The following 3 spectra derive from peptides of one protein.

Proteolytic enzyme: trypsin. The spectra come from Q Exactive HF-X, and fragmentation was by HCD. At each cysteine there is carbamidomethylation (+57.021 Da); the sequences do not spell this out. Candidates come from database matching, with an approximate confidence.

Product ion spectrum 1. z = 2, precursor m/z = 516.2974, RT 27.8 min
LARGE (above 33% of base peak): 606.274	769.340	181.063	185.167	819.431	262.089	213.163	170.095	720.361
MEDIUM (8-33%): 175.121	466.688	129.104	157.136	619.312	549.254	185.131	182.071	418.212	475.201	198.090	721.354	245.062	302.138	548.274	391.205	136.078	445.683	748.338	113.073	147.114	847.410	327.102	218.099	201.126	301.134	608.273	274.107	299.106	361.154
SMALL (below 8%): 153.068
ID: VIVTAGSQEK (99%)
Annotated peaks:
185.17,a2
819.43,y8
213.16,b2
720.36,y7
129.10,y1-18
619.31,y6
548.27,y5
147.11,y1
Likely also present: NM(ox)YGMNER (2+), giving y1 175.12, b2 262.09, y3 418.21, y4 549.25, y5 606.27, y6 769.34

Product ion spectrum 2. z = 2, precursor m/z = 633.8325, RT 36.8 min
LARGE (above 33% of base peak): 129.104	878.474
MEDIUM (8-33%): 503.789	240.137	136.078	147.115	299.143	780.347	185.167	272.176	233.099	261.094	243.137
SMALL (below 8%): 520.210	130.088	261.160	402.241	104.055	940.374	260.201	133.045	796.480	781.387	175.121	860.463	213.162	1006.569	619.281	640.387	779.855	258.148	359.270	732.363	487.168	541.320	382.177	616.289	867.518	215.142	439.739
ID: MEKPGSYDVLK (99%)
Annotated peaks:
129.10,y1-18
878.47,y8
503.79,y9^2
136.08,Y immonium
147.12,y1
233.10,a2
261.09,b2
520.21,PGSYD internal
130.09,y1-17
104.06,M immonium
260.20,y2
860.46,y8-18
1006.57,y9
619.28,PGSYDV internal
359.27,y3
439.74,y8^2
Likely also present: IVEM(ox)QSEAGAAGVVHGSLK (3+), giving b2 213.16, y5 541.32, y6 640.39, y8 796.48, y9 867.52

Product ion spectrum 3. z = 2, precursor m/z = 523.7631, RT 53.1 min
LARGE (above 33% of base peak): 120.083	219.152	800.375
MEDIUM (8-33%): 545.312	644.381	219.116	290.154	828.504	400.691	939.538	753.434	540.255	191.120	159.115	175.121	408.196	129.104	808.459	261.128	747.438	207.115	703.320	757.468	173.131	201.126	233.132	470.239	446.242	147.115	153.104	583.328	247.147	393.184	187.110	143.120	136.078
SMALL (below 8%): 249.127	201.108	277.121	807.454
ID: VFPYFMDK (99%)
Annotated peaks:
120.08,F immonium
219.15,a2
800.38,y6
400.69,y6^2
540.26,y4
408.20,FPY internal
129.10,y1-18
703.32,y5
147.12,y1
247.15,b2
393.18,y3
136.08,Y immonium
Likely also present: FAALVVVGDR (2+), giving y1 175.12, b2 219.12, b3 290.15, y4 446.24, y5 545.31, y6 644.38, b8 757.47, y8 828.50

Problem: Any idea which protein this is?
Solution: NAD(P)H-quinone oxidoreductase (RAK27_10865, A0AAW9K3Q0, Carnobacterium maltaromaticum).

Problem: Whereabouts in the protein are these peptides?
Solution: MEKPGSYDVLK (6-16), VIVTAGSQEK (166-175), VFPYFMDK (283-290).

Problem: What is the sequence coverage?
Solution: The sequence coverage is 29 of 326 residues, equal to 9%.